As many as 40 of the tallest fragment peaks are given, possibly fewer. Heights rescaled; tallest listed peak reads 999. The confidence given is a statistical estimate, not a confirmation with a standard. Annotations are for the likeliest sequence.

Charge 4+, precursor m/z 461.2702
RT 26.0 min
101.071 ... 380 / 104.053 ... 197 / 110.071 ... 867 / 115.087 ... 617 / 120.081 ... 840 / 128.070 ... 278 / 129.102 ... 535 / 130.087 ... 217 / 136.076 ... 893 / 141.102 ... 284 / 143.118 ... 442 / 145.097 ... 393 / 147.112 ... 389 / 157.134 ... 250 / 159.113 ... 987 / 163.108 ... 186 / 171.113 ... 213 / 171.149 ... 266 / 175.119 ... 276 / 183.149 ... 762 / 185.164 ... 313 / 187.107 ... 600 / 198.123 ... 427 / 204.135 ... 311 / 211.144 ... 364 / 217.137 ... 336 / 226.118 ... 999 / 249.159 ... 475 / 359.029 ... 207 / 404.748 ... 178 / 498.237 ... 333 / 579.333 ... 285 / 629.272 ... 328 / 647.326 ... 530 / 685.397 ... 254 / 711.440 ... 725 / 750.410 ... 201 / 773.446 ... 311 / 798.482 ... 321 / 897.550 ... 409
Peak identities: 147.112 (y1); 204.135 (y2); 685.397 (y6); 798.482 (y7); 897.550 (y8); 187.107 (b2); 579.333 (b11²⁺); 129.102 (y1-H2O); 130.087 (y1-NH3); 159.113 (a2); 101.071 (immonium Q); 110.071 (immonium H)
Peptide call: VSPQPIHSVVIVRPEGK 0.90
Mods: none
Molecular formula: C83H140N24O23
Error: -0.3 ppm
Intensity explained: 32%
Observed mass: 1841.052 Da
Termini: one end was not made by the enzyme

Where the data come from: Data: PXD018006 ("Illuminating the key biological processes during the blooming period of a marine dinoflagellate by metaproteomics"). Origin (species): Prorocentrum donghaiense. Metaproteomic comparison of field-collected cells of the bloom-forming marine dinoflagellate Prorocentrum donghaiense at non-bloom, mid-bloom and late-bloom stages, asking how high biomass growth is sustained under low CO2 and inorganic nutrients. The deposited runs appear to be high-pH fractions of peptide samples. Trypsin digestion, Strata-X C18 desalting, high-pH reversed-phase fractionation into 10 fractions, each analysed twice by nano-LC-MS/MS on a Q Exactive HF, data-dependent top-30 acquisition, label-free. Conditions of this sample: material: cells (field phytoplankton); setting: coastal sea, dinoflagellate bloom area; extract: tryptic peptides, high-pH reversed-phase fraction. The proteins were cleaved with trypsin. Fragmentation was carried out by HCD, with Q Exactive HF as the instrument.